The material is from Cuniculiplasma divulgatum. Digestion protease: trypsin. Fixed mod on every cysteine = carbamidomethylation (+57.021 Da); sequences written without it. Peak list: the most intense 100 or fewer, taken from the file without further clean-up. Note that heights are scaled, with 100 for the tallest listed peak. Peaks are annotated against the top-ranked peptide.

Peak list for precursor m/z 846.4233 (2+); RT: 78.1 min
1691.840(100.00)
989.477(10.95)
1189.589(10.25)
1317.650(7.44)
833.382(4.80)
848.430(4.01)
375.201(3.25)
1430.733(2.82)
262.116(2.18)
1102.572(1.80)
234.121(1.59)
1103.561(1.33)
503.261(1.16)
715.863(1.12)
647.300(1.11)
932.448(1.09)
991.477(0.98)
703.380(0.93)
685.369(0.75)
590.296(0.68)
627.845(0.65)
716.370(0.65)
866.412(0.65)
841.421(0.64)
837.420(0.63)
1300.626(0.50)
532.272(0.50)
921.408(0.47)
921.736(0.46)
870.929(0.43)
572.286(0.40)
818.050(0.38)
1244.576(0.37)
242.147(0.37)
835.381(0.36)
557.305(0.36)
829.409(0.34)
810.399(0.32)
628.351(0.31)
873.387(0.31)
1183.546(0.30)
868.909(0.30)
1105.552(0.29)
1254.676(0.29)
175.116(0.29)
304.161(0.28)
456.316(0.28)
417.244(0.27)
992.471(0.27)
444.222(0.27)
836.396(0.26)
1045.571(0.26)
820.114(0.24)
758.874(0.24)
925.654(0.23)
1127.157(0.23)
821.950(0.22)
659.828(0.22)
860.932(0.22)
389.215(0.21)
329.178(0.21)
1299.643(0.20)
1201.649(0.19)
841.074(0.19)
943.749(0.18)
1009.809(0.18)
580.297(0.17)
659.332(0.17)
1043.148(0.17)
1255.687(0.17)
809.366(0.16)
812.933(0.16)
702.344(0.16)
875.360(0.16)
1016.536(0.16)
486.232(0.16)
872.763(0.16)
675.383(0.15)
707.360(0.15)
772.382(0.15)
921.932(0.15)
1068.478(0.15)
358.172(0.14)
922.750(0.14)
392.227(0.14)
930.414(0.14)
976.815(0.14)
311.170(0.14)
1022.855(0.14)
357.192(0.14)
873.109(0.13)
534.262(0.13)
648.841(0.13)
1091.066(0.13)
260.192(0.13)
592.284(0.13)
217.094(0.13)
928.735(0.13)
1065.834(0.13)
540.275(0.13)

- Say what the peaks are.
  [(175.116, "y1"), (304.161, "y2"), (417.244, "y3"), (532.272, "y4"), (647.300, "y5"), (833.382, "y6"), (932.448, "y7"), (989.477, "y8"), (1102.572, "y9"), (1189.589, "y10"), (1317.650, "y11"), (659.332, "y11(2+)"), (1430.733, "y12"), (715.863, "y12(2+)"), (262.116, "b2"), (375.201, "b3"), (503.261, "b4"), (590.296, "b5"), (703.380, "b6"), (1299.643, "y11-H2O"), (1300.626, "y11-NH3"), (707.360, "y12-NH3(2+)"), (357.192, "b3-H2O"), (358.172, "b3-NH3"), (486.232, "b4-NH3"), (572.286, "b5-H2O"), (685.369, "b6-H2O"), (234.121, "a2"), (675.383, "a6"), (837.420, "parent-H2O(2+)"), (1691.840, "parent"), (659.828, "y11(2+) M+1"), (716.370, "y12(2+) M+1")]

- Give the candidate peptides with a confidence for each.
  NFLQSLGVWDDIER (high)

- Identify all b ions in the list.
  b2, b3, b4, b5 and b6.

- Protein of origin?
  50S ribosomal protein L4 (CSP5_1579, A0A1N5VYQ2), residues 158 to 171; number of other genes with the same peptide: 1.

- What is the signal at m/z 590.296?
  You are looking at b5 at m/z 590.296, which corresponds to the first 5 residues (NFLQS), charge 1+.

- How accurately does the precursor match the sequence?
  Calculation gives m/z 846.4230, hence an error of +0.3 ppm.